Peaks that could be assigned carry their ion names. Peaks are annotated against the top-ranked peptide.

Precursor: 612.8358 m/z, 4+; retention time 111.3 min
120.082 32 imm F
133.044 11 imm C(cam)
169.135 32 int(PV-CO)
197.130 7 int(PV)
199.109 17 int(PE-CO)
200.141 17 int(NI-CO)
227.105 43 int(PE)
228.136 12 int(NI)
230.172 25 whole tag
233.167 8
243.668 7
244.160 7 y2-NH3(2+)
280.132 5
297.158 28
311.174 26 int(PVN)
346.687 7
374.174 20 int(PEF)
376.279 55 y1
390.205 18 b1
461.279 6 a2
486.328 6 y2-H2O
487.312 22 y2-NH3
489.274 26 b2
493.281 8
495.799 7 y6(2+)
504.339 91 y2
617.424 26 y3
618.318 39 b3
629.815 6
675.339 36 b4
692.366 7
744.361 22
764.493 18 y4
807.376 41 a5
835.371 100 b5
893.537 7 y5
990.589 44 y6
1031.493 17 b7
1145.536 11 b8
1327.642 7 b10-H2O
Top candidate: [+229.1629]-C[+57.0215]VEGC[+57.0215]PVNISIPEFIQK[+229.1629] (confidence 99%)
Calculated mass: 2447.2958 Da
Error: +7.4 ppm
Explained intensity: 90%
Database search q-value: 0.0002
Species: Desulfitobacterium hafniense
Neutral mass: 2447.314 Da
Residues the ladder does not order: P6-V7, I9-I11

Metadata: Taxonomy: Desulfitobacterium hafniense DCB-2. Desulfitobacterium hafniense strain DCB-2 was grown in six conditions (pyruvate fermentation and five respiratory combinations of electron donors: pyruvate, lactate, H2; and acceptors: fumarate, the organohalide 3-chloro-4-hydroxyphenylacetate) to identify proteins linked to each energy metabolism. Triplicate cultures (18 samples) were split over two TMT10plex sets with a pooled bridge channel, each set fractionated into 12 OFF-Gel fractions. Conditions of this sample: strain: DCB-2; material: cells; extract: OFF-Gel peptide fraction; fraction: 02. Digestion: trypsin. These are HCD spectra acquired on Orbitrap Fusion Lumos.